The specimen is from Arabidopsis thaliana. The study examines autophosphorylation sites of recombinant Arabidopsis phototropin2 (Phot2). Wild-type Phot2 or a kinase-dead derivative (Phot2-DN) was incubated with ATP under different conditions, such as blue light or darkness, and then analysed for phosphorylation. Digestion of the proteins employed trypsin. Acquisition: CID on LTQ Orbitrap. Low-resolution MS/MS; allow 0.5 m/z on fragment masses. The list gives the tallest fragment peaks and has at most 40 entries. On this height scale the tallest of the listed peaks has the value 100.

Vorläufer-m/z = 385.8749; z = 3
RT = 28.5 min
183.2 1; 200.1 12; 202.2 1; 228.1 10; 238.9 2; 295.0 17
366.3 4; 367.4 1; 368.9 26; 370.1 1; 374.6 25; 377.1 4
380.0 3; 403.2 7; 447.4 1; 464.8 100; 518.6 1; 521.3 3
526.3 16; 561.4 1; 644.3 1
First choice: NIFHLQPMR, probability 50%; alternatively NLFHLQPMR, probability 50%
Observed mass: 1154.603 Da
Peaks accounted for, taking the likeliest candidate:
- 200.1: a2
- 228.1: b2
- 377.1: b6++
- 380.0: precursor-H2O+++
- 403.2: y3
- 464.8: y7++
- 521.3: y8++
- 644.3: y5